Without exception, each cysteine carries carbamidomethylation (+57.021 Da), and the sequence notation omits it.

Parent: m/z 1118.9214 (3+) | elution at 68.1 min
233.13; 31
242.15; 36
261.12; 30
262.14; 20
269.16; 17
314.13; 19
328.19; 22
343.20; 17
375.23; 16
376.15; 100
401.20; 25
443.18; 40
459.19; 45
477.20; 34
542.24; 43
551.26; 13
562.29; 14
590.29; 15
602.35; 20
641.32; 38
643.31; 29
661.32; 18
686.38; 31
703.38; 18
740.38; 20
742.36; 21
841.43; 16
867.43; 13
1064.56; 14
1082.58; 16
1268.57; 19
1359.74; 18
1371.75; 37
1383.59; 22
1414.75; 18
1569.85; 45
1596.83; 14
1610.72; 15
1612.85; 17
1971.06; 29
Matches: unassigned
Observed mass: 3353.742 Da

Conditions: The enzyme used for digestion was trypsin. The peptide ions were fragmented by HCD.